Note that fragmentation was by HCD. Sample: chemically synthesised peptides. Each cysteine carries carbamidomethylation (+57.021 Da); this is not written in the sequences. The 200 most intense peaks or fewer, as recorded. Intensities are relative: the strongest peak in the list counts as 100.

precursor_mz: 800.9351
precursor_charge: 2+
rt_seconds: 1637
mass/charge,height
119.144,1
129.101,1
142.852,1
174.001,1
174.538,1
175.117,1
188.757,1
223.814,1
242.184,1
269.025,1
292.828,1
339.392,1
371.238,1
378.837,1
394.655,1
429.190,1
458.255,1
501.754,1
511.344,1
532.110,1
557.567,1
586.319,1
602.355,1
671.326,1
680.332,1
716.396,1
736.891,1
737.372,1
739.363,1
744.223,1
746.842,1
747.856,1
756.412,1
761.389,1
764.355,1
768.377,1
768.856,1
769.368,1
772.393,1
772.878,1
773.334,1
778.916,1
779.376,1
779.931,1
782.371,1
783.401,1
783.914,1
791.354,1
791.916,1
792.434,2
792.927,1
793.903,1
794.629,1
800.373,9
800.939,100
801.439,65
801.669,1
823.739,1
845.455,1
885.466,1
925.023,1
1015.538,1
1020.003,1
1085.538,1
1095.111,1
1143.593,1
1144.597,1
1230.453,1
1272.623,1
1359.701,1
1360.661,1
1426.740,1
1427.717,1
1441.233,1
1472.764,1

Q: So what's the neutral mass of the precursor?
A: That works out to 1599.856 Da: (m/z − 1.00728) × 2.

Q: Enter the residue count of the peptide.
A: The peptide has 14 residues.

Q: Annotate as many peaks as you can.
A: 175.12 is y1, 602.36 is y5, 716.40 is y6, 845.46 is y7, 1015.54 is y9, 1143.59 is y10, 1272.62 is y11, 1359.70 is y12, 680.33 is y12(2+), 1472.76 is y13, 736.89 is y13(2+), 242.18 is b2, 458.26 is b4, 586.32 is b5, 756.41 is b7, 885.47 is b8, 1426.74 is b13, 671.33 is y12-18(2+), 791.92 is parent-18(2+), 792.43 is parent-17(2+), 1144.60 is y10 isotope

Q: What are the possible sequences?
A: KLSEQGIENTNIVR
Assignment confidence: high, 99%